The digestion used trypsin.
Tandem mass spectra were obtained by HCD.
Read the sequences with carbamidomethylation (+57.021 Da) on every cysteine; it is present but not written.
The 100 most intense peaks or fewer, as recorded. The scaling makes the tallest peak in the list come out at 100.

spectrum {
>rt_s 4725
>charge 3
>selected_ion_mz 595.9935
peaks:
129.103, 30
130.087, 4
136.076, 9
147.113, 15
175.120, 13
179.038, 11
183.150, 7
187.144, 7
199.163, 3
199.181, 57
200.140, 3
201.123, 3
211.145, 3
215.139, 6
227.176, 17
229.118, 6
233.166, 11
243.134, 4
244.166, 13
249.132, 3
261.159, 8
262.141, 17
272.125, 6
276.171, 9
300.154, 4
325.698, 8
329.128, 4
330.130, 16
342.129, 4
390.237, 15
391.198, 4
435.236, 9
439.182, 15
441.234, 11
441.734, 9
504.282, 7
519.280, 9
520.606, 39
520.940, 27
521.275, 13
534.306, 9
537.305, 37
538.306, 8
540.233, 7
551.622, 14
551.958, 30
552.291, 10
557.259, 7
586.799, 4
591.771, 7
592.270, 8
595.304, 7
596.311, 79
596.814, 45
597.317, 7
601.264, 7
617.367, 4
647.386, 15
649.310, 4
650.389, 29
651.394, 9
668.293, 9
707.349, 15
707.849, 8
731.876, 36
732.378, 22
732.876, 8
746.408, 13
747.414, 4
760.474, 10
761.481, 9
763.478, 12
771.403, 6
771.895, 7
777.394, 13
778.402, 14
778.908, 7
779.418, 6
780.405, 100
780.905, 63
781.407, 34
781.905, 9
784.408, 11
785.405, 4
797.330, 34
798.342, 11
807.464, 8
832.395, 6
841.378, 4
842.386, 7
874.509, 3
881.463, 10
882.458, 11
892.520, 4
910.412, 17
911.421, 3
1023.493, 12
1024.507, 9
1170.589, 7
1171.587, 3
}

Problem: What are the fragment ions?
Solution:
  147.113 y1 +K
  262.141 y2 +D
  390.237 y3 +K
  537.305 y4 +F
  650.389 y5 +I
  325.698 y5²⁺
  763.478 y6 +L
  892.520 y7 +E
  731.876 y12²⁺
  780.405 y13²⁺ +P
  520.606 y13³⁺
  227.176 b2 +LL
  1023.493 b9
  129.103 y1-H2O
  130.087 y1-NH3
  874.509 y7-H2O
  771.403 y13-H2O²⁺
  771.895 y13-NH3²⁺
  199.181 a2
  342.129 int. PED
  391.198 int. FKD
  439.182 int. PPED
  504.282 int. IFKD
  540.233 int. PPEDT
  668.293 int. PPEDTQ
  520.940 y13³⁺ iso1
  521.275 y13³⁺ iso2
  538.306 y4 iso1
  651.394 y5 iso1
  732.378 y12²⁺ iso1
  732.876 y12²⁺ iso2
  780.905 y13²⁺ iso1
  781.407 y13²⁺ iso2
  781.905 y13²⁺ iso3

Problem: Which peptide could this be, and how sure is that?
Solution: LLPPEDTQELIFKDK, 0.99